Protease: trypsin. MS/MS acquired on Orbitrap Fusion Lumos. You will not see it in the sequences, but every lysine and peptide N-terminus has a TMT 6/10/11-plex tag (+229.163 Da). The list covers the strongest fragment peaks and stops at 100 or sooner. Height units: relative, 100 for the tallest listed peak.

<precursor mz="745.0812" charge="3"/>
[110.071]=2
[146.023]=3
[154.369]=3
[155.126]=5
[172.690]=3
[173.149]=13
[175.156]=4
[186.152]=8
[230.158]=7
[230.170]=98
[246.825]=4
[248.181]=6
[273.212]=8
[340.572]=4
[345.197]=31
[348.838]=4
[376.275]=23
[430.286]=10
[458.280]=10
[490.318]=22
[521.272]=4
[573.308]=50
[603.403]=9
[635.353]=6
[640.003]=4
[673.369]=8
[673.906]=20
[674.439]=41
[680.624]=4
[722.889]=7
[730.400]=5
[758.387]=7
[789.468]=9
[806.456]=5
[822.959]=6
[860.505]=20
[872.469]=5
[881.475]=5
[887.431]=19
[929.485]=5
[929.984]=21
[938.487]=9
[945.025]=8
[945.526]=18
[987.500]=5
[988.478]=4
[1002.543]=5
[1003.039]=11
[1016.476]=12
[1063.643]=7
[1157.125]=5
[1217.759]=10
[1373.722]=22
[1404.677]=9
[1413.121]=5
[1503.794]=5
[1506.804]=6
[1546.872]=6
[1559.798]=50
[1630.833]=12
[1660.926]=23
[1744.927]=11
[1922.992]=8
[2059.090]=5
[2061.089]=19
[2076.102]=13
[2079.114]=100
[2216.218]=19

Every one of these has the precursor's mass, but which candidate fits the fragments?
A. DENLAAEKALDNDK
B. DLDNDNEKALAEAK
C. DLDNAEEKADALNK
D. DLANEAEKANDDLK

C. b and y ions matched in the spectrum: 4 for A, 8 for B, 23 for C and 5 for D.

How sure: 0.99
Assigned peaks: intact tag at 230.170, b3+ at 573.308, b10+ at 1559.798, y4+ at 674.439, b1+ at 345.197, y1+ at 376.275, y11+ at 1660.926, y2+ at 490.318, b8+ at 1373.722, y6+ at 860.505, y8++ at 673.906, b6+ at 887.431, y13++ isotope at 945.526, b11+ at 1630.833, b7+ at 1016.476, b2+ at 458.280, y7+ at 1217.759, a2+ at 430.286, y3+ at 603.403, y5+ at 789.468, y13++ at 945.025, internal-EKAD at 673.369, b5+ at 758.387, b9++ at 722.889, y10+ at 1546.872, b13++ at 929.485, b12++ at 872.469, a7+ at 988.478